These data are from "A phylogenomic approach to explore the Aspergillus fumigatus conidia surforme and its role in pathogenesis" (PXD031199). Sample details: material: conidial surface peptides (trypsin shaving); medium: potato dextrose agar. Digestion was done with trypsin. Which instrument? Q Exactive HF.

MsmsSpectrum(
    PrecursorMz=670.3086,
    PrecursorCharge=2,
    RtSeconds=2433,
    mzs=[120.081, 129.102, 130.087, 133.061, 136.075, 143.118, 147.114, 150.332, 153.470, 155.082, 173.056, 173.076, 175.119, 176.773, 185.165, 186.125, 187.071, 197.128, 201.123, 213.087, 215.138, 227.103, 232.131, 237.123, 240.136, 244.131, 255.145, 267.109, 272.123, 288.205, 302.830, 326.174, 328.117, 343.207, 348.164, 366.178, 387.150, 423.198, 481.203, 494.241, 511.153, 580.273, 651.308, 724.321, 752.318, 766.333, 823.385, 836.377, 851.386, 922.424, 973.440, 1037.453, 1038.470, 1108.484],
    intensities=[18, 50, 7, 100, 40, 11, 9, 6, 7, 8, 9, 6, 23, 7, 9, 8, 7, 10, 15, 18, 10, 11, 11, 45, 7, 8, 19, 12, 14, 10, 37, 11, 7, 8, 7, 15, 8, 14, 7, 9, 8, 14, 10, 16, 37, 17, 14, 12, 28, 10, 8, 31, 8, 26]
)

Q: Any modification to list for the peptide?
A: Modifications to report: none.

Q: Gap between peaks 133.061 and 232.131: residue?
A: The spacing comes out at 99.070. That corresponds to valine (V), residue mass 99.068.

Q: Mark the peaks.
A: [(133.061, "y1 +N"), (232.131, "y2 +V"), (173.056, "b2 +DG"), (272.123, "b3 +V"), (387.150, "b4 +D"), (752.318, "b7 +VEH"), (851.386, "b8 +V"), (922.424, "b9 +A"), (1037.453, "b10 +D"), (1108.484, "b11 +A"), (836.377, "y8-H2O"), (244.131, "a3"), (724.321, "a7"), (348.164, "internal VEH-H2O"), (366.178, "internal VEH"), (423.198, "internal HVAD"), (481.203, "internal DVEH")]

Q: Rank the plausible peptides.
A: DGVDVEHVADAVN
Confidence in the match: 99%

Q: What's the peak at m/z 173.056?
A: That peak, m/z 173.056, is b2: the first 2 residues (DG), charge 1+.

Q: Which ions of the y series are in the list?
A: y1 and y2.

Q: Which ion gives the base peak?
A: mz=133.061; ion=y1; description=the last residue (N), charge 1+

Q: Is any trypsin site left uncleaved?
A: The peptide contains none.